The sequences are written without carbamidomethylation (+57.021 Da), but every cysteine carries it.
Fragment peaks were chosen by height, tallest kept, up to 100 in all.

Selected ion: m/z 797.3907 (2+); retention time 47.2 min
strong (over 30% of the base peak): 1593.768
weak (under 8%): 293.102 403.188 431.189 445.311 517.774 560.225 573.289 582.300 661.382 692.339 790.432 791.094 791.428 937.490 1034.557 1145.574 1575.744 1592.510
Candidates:
* (-17.03)-QVGYEPFETDGKIK (prob. 99%)
Modified residues: cyclisation to pyroglutamate on the N-terminus
Monoisotopic mass: 1592.7722 Da
Error: -3.4 ppm
Backbone bonds with an ion: 7 of 13
Measured neutral mass: 1592.767 Da
Residues whose order the peaks leave open: Q1-V2, G3-Y4, T9-D10, G11-K14
Interpreted peaks: 1593.768 -> prec, 1034.557 -> y9, 431.189 -> b4, 560.225 -> b5, 661.382 -> y6, 1145.574 -> y10-18, 517.774 -> y9^2+, 445.311 -> y4, 937.490 -> y8, 582.300 -> y10^2+, 790.432 -> y7, 692.339 -> y12^2+, 573.289 -> y10-18^2+

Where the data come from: For digestion, trypsin was used.